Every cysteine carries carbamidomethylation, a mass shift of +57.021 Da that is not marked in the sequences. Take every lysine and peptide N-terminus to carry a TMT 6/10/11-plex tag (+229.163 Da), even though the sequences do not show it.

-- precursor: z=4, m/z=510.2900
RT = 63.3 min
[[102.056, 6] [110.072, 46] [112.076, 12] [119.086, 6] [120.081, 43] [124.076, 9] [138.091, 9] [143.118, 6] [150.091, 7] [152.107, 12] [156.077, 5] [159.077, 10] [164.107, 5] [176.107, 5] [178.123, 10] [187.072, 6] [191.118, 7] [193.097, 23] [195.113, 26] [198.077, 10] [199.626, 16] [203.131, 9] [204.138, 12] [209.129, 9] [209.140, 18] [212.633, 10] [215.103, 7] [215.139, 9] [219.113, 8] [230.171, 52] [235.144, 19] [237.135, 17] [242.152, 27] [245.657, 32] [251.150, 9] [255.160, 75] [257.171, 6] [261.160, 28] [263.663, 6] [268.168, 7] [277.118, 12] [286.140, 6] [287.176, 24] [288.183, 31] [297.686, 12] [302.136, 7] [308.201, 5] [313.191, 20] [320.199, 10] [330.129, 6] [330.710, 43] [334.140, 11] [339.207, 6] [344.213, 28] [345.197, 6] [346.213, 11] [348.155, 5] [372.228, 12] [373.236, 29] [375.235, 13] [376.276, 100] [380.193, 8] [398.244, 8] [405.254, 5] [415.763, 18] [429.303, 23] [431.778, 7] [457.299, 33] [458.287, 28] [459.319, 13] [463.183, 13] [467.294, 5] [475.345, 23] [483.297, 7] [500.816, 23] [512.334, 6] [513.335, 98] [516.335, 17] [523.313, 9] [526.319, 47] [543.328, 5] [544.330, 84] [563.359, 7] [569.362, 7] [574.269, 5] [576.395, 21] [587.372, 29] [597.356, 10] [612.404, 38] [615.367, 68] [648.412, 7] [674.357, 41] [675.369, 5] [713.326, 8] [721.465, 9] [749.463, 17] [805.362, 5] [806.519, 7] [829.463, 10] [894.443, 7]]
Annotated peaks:
376.276: y1 +K
513.335: y2 +H
257.171: y2(2+)
612.404: y3 +V
749.463: y4 +H
375.235: y4(2+)
431.778: y5(2+) +I
344.213: b2 +GG
457.299: b3 +L
544.330: b4 +S
615.367: b5 +A
829.463: b7 +VD
526.319: b4-H2O
597.356: b5-H2O
429.303: a3
516.335: a4
587.372: a5
286.140: AVD internal
334.140: DAF internal
348.155: AFE internal
380.193: EIH internal
463.183: DAFE internal
102.056: E immonium
110.072: H immonium
120.081: F immonium
230.171: intact tag
Top candidate: GGLSAVDAFEIHVHK
Est. probability: 0.90
Modifications: only the fixed ones
Molecular formula: C87[13C]8H150N22[15N]2O25
Explained intensity: 45%
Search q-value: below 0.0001
Neutral mass: 2037.131 Da
Order not shown by the fragments: G1-G2, V6-D7, A8-E10

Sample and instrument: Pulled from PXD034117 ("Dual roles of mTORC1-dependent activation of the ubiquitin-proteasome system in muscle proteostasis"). The material is from Mus musculus. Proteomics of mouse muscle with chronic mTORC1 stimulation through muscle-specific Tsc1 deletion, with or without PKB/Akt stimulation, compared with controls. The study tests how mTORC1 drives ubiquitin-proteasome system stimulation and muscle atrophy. The sample: material: skeletal muscle. enzyme=trypsin. The data come from Q Exactive HF.